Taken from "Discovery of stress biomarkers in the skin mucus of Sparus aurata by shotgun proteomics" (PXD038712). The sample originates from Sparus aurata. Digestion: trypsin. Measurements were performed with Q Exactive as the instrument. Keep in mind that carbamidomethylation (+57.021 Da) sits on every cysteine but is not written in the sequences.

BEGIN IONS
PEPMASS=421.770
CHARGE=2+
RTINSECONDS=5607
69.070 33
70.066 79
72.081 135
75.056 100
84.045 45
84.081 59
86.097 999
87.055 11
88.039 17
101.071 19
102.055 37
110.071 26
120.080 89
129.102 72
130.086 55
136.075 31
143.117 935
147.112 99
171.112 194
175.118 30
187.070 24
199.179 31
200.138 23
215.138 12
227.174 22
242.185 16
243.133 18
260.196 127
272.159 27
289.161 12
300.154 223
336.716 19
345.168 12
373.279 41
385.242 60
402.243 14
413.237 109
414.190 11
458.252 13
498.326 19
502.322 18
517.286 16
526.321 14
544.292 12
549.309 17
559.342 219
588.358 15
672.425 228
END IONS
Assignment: GIIGEIIK
Certainty: almost certain
Mods: none | Matched intensity: 81% | Bonds covered: 6 of 7 | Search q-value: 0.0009 | Source protein: Nucleoside diphosphate kinase (LOC115571334, A0A671VSM6) | Residues: 42-49 | Neutral mass: 841.525 Da | Stretches of unproven order: G1-I2
Identified fragments:
147.112: y1
260.196: y2
373.279: y3
502.322: y4
559.342: y5
672.425: y6
336.716: y6++
171.112: b2
129.102: y1-H2O
130.086: y1-NH3
242.185: y2-H2O
143.117: a2
187.070: int. GE
199.179: int. II-CO
215.138: int. EI-CO
227.174: int. II
243.133: int. EI
300.154: int. IGE
413.237: int. IIGE
84.045: Imm-E-H2O
84.081: Imm-K-NH3
86.097: Imm-L/I
102.055: Imm-E